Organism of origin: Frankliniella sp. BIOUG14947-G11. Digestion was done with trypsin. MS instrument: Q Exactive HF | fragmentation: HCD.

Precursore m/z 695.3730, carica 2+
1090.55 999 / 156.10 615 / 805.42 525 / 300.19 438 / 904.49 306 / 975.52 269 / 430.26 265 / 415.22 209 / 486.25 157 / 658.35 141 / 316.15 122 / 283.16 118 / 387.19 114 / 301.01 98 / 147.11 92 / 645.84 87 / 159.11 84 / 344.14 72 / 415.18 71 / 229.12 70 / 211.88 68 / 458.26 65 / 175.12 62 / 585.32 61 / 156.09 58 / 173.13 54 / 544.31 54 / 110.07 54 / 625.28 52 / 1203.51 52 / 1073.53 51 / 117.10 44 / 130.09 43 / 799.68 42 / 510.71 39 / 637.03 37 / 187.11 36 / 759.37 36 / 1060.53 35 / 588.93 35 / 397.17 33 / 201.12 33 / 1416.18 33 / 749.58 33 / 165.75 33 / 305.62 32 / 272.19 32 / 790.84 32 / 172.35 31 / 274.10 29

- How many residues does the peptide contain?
  12 residues in total.

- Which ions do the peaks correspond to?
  [(147.11, "y1 +K"), (430.26, "y4 +PSV"), (544.31, "y5 +N"), (658.35, "y6 +N"), (805.42, "y7 +F"), (904.49, "y8 +V"), (975.52, "y9 +A"), (1090.55, "y10 +D"), (645.84, "y11^2+ +K[Lactyl]"), (300.19, "b2 +VK[Lactyl]"), (415.22, "b3 +D"), (486.25, "b4 +A"), (585.32, "b5 +V"), (130.09, "y1-NH3"), (1073.53, "y10-NH3"), (283.16, "b2-NH3"), (272.19, "a2"), (458.26, "a4"), (159.11, "int(SV-CO)"), (187.11, "int(SV)"), (316.15, "int(K[Lactyl]D)"), (387.19, "int(K[Lactyl]DA)")]

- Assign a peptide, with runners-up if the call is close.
  VK[Lactyl]DAVFNNPSVK
Estimated confidence: 90%

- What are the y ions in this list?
  y1, y4, y5, y6, y7, y8, y9, y10 and y11.

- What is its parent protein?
  glutathione transferase (LOC113208988, A0A6J1SUA2, Frankliniella occidentalis), residues 183 to 194.

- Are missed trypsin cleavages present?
  There are none.